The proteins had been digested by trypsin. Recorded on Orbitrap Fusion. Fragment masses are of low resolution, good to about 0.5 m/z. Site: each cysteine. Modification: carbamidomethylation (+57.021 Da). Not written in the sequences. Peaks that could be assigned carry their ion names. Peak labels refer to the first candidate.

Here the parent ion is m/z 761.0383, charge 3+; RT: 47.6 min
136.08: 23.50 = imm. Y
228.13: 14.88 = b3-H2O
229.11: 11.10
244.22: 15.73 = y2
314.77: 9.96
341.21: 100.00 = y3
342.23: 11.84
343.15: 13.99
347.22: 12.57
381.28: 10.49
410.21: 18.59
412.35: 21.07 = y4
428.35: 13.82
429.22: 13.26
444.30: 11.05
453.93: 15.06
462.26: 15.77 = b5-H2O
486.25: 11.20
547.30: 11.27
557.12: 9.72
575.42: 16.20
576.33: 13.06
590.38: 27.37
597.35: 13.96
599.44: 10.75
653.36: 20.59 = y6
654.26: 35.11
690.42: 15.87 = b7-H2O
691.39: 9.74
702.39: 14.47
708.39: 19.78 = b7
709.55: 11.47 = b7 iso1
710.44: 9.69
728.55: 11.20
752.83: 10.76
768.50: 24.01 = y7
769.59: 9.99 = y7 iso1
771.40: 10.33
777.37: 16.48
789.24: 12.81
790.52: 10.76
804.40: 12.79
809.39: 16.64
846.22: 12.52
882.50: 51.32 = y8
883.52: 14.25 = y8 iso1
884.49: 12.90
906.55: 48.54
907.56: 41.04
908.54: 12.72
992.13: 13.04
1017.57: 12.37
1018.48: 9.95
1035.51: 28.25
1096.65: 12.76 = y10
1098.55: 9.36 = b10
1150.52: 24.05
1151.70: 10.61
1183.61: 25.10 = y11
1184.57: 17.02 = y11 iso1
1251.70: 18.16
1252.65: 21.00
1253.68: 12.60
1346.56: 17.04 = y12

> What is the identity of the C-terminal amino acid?
That is lysine (K).

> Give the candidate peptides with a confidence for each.
SGTFSIDVQYSDVNDLQAPPK (high)

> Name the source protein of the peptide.
Heat shock 70 kDa protein 15 (HSP70-15, F4HQD4), residues 441 to 461 (not unique: other genes encoding it, 4).

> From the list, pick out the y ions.
y2, y3, y4, y6, y7, y8, y10, y11 and y12.

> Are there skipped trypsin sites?
Zero missed sites.